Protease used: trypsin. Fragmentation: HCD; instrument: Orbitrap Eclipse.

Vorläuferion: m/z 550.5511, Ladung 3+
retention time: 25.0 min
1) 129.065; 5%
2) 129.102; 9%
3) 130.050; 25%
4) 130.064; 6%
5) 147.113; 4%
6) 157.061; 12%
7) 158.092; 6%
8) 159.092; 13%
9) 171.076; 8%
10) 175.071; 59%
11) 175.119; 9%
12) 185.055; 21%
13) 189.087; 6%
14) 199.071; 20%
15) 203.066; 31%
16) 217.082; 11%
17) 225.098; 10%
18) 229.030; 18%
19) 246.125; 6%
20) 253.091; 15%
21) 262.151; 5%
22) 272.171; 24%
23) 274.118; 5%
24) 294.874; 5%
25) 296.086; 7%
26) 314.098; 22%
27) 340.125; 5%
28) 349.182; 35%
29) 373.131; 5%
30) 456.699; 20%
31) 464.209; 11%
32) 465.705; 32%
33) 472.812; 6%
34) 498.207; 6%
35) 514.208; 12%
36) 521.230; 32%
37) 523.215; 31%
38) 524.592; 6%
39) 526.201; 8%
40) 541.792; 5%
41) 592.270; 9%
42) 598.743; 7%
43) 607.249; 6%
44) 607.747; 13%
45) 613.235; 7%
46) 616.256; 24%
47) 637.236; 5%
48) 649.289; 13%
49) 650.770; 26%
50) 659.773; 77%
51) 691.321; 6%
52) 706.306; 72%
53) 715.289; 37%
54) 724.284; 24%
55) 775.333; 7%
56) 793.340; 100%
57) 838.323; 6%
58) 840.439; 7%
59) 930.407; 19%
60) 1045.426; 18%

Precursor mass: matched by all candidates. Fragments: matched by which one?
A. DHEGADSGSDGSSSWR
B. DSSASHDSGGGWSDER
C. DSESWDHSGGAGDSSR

C, i.e. DSESWDHSGGAGDSSR.

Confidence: very high
Peak annotations:
int. GA 129.065
y1-NH3 158.092
imm W 159.092
a2 175.071
y1 175.119
b2-H2O 185.055
int. SE-CO 189.087
int. SE-H2O 199.071
b2 203.066
int. SE 217.082
int. HS 225.098
int. SW-CO 246.125
int. DH 253.091
y2 262.151
int. SW 274.118
b3-H2O 314.098
int. DHS 340.125
y3 349.182
y10-H2O^2 456.699
y4 464.209
y10^2 465.705
y11-H2O^2 514.208
y5 521.230
y11^2 523.215
int. SWDH 526.201
y6 592.270
y12-H2O^2 607.249
y12-NH3^2 607.747
y12^2 616.256
y7 649.289
y13-H2O^2 650.770
y13^2 659.773
y8 706.306
y14-H2O^2 715.289
y9-H2O 775.333
y9 793.340
y10 930.407
y11 1045.426